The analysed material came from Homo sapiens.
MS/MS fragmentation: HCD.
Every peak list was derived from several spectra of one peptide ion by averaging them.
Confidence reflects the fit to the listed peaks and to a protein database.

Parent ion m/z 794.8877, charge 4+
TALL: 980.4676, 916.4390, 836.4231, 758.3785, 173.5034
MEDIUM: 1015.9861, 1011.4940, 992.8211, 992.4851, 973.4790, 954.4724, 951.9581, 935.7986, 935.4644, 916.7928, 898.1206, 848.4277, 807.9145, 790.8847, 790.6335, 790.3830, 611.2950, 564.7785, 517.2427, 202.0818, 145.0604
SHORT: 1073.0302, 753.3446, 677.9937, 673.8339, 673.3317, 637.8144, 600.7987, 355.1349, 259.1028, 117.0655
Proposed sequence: SGGGGGGGFGRVSLAGAC(cam)GVGGYGSRSLYNLGGSK
Estimated probability: 90%
Could also be: none found
Mods: carbamidomethylation on C18
Formula: C133H210N44O45S
Theoretical neutral mass: 3175.5217 Da
Backbone bonds with an ion: 14 of 34
Protein's organism: Homo sapiens
Order taken from the database: S1-G2, G7-F9, G10-S13, G21-K35
Assignments: a2 (117.07), b2 (145.06), b3 (202.08), b4 (259.10), b6-18 (355.13), b13^2 (517.24), b14-18^2 (564.78), y18^3 (611.30), b16^2 (637.81), b17^2 (673.33), b17^2 M+1 (673.83), b18^2 (753.34), y15^2 (758.38), prec-18^4 (790.38), prec-17^4 (790.63), prec-17^4 M+1 (790.88), y16^2 (807.91), y17^2 (836.42), y26^3 (848.43), y18^2 (916.44), y29^3 (935.46), y29^3 M+1 (935.80), y19^2 (951.96), y30^3 (954.47), y31^3 (973.48), y20^2 (980.47), y32^3 (992.49), y32^3 M+1 (992.82), y33^3 (1011.49), y21^2 (1015.99)